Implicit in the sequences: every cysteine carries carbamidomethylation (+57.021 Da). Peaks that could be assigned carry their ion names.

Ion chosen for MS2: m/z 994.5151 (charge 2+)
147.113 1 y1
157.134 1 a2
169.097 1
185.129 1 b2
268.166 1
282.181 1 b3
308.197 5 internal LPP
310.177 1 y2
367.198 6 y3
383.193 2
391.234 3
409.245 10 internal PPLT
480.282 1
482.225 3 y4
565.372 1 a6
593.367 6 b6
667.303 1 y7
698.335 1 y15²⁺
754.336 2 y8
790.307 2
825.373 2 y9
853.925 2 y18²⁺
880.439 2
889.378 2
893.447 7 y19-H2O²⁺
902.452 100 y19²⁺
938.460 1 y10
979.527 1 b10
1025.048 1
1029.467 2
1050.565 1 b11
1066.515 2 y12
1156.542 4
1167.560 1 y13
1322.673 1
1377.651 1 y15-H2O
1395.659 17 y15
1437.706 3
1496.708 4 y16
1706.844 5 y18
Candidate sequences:
1. ALPPLTPMTGALASGGAN(deam)GYK (99%)
Formula: C88H142N22O28S
Monoisotopic mass: 1987.0085 Da
Bond coverage: 15 of 20
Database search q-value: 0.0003
Neutral mass: 1987.016 Da
Residues the ladder does not order: A1-L2, P4-L5, P7-M8, G15-A17

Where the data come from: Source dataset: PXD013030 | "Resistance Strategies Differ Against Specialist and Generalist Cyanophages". Experimental condition: organism: Synechococcus; treatment: cyanophage infection. Protease used: trypsin. Which instrument and fragmentation? Q Exactive and HCD.